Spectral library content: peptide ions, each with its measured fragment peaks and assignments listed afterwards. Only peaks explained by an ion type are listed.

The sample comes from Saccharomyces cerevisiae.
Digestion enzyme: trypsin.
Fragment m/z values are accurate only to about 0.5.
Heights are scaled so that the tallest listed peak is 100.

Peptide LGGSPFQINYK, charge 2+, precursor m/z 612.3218
<peaks>
#1 1111.60 : 9.7 <y10 M+1>
#2 1110.61 : 14.6 <y10>
#3 996.57 : 10.4 <y8>
#4 910.50 : 9.3 <y7 M+1>
#5 909.52 : 100.0 <y7>
#6 812.46 : 17.0 <y6>
#7 687.38 : 11.5 <b7>
#8 666.41 : 11.7 <y5 M+1>
#9 665.40 : 28.1 <y5>
#10 603.36 : 67.6 <precursor-H2O^2>
#11 538.35 : 13.7 <y4 M+1>
#12 537.34 : 68.5 <y4>
#13 498.81 : 23.0 <y8^2>
#14 489.79 : 21.9 <y8-H2O^2>
#15 455.28 : 99.0 <y7^2>
#16 424.26 : 68.2 <y3>
#17 315.21 : 45.3 <b4>
#18 297.20 : 15.6 <b4-H2O>
#19 287.21 : 13.5 <a4>
#20 228.18 : 12.6 <b3>
</peaks>
ID confidence: high

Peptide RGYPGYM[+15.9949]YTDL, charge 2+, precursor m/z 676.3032
<peaks>
#1 1105.53 : 13.9 <b9>
#2 1004.46 : 12.9 <b8>
#3 975.46 : 10.6 <y8>
#4 842.41 : 33.7 <b7 M+1>
#5 841.41 : 62.5 <b7>
#6 695.37 : 34.7 <b6 M+1>
#7 694.37 : 100.0 <b6>
#8 667.37 : 11.2 <precursor-H2O^2>
#9 610.80 : 11.9 <b10^2>
#10 553.29 : 17.1 <b9^2>
#11 531.31 : 41.7 <b5>
#12 502.76 : 17.4 <b8^2>
#13 457.27 : 13.8 <b4-NH3>
#14 421.22 : 37.5 <b7^2>
#15 377.23 : 52.8 <b3>
#16 349.24 : 34.8 <a3>
#17 348.21 : 11.8 <y3>
#18 247.17 : 12.2 <y2>
</peaks>
ID confidence: high

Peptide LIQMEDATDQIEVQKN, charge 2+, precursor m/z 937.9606
<peaks>
#1 1074.59 : 15.9 <y9>
#2 974.53 : 9.0 <y8 M+1>
#3 973.55 : 16.2 <y8>
#4 929.00 : 22.8 <precursor-H2O^2>
#5 902.47 : 19.3 <b8>
#6 871.97 : 16.1 <b15^2>
#7 858.51 : 9.0 <y7>
#8 824.92 : 70.8 <y14^2>
#9 815.91 : 16.7 <y14-H2O^2>
#10 802.42 : 11.9 <b7 M+1>
#11 801.42 : 28.9 <b7>
#12 730.39 : 18.9 <b6 or y6>
#13 618.37 : 24.5 <y5 M+1>
#14 617.36 : 100.0 <y5>
#15 616.36 : 9.0 <b5 M+1>
#16 615.36 : 37.4 <b5>
#17 587.36 : 11.3 <a5>
#18 489.32 : 19.6 <y4 M+1>
#19 488.32 : 85.2 <y4>
#20 486.31 : 18.3 <b4>
#21 390.26 : 15.5 <y3 M+1>
#22 389.26 : 59.6 <y3>
#23 372.23 : 13.5 <y3-NH3>
#24 356.28 : 17.3 <b3 M+1>
#25 355.27 : 82.4 <b3>
#26 261.20 : 34.2 <y2>
</peaks>
ID confidence: high

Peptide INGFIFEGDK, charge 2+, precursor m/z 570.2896
<peaks>
#1 1026.53 : 27.1 <y9>
#2 1009.50 : 16.5 <y9-NH3>
#3 912.49 : 43.4 <y8>
#4 855.46 : 23.4 <y7>
#5 708.39 : 100.0 <y6>
#6 691.35 : 22.1 <y6-NH3>
#7 596.31 : 32.5 <y5 M+1>
#8 595.31 : 90.1 <y5>
#9 561.32 : 19.3 <precursor-H2O^2>
#10 448.24 : 41.9 <y4>
#11 432.26 : 22.1 <b4>
#12 285.19 : 64.0 <b3>
</peaks>
ID confidence: high

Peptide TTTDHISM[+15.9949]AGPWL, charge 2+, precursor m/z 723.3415
<peaks>
#1 1032.50 : 34.4 <b10 M+1>
#2 1031.49 : 60.2 <b10>
#3 975.47 : 9.4 <b9 M+1>
#4 974.46 : 31.2 <b9>
#5 903.42 : 16.8 <b8>
#6 885.42 : 8.8 <b8-H2O>
#7 756.39 : 14.3 <b7>
#8 714.37 : 13.1 <precursor-H2O^2>
#9 690.37 : 11.0 <y6>
#10 669.35 : 14.7 <b6>
#11 657.83 : 55.4 <b12^2>
#12 564.79 : 33.6 <b11^2>
#13 556.28 : 13.9 <b5>
#14 543.33 : 14.8 <y5>
#15 516.27 : 51.8 <b10^2>
#16 472.29 : 48.5 <y4>
#17 416.27 : 31.7 <y3 M+1>
#18 415.27 : 100.0 <y3>
</peaks>
ID confidence: high